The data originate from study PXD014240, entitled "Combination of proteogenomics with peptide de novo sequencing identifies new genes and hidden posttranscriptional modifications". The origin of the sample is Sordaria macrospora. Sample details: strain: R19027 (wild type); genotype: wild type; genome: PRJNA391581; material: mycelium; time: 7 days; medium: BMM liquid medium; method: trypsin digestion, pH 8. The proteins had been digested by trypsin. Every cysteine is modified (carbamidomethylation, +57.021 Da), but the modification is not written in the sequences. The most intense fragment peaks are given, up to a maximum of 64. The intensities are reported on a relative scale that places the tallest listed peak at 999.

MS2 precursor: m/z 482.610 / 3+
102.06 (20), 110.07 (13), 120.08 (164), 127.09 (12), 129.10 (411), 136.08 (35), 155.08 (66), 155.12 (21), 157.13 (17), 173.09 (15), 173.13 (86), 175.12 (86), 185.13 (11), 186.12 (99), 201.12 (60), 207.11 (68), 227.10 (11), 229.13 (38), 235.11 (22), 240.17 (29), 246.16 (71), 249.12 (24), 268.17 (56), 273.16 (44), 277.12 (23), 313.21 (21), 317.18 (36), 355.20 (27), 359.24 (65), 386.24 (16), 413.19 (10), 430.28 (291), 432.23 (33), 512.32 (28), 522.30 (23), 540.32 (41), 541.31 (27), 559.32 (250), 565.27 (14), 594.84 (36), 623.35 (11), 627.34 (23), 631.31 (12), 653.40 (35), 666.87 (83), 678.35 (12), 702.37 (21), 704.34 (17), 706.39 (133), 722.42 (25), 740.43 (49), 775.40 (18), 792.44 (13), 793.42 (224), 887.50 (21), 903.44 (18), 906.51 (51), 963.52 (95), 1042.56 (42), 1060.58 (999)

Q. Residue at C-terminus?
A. Residue: arginine (R).

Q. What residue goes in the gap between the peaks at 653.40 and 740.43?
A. The interval measures 87.03 and matches serine (S), residue mass 87.03.

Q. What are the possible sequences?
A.
1. LSGKPGISFEAIAR (0.99)

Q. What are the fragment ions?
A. y1+ +R (175.12) | y2+ +A (246.16) | y3+ +I (359.24) | y4+ +A (430.28) | y5+ +E (559.32) | y6+ +F (706.39) | y7+ +S (793.42) | y8+ +I (906.51) | y9+ +G (963.52) | y10+ +P (1060.58) | y11++ +K (594.84) | y12++ +G (623.35) | y13++ +S (666.87) | b2+ +LS (201.12) | b4+ +GK (386.24) | b6+ +PG (540.32) | b7+ +I (653.40) | b8+ +S (740.43) | b9+ +F (887.50) | y2-NH3+ (229.13) | y5-H2O+ (541.31) | y7-H2O+ (775.40) | y10-H2O+ (1042.56) | b6-H2O+ (522.30) | b8-H2O+ (722.42) | b13-H2O++ (627.34) | a2+ (173.13) | a6+ (512.32) | int(PG-CO) (127.09) | int(PG) (155.08) | int(AI-CO) (157.13) | int(AI) (185.13) | int(GK) (186.12) | int(SF-CO) (207.11) | int(SF) (235.11) | int(FE-CO) (249.12) | int(PGI) (268.17) | int(SGK) (273.16) | int(FE) (277.12) | int(PGIS) (355.20) | int(PGISFE) (631.31) | E immonium (102.06) | F immonium (120.08)